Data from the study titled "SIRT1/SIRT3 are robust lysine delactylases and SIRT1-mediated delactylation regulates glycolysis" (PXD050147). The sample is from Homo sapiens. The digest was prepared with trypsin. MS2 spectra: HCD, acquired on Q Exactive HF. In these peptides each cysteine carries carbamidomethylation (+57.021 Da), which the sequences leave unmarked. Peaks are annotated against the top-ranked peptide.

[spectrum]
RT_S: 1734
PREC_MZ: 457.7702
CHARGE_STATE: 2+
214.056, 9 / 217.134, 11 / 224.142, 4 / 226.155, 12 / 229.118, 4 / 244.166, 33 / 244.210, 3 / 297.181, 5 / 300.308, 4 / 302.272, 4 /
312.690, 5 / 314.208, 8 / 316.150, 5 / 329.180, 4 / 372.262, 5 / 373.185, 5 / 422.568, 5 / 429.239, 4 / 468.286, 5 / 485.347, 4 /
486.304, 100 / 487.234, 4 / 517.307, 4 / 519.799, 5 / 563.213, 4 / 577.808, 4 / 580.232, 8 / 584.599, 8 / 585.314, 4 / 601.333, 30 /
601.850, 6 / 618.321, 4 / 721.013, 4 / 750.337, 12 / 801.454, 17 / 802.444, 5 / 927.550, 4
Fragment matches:
- b2-NH3, 297.181
- b2, 314.208
- int(K(+72.02)D), 316.150
- b3, 429.239
- y4-H2O, 468.286
- y4, 486.304
- y5, 601.333
- y6, 801.454
Peptide call: LK(+72.02)DPTLR
How sure: highly likely, 90%
Other contenders: nothing close
Molecular formula: C40H71N11O13; Explained intensity: 48%; Backbone bonds with an ion: 3 of 6; Protein: Nuclear RNA export factor 1 (NXF1, Q9UBU9); Protein positions: 445-451; Taxon: Homo sapiens; Observed mass: 913.526 Da; Order not shown by the fragments: P4-R7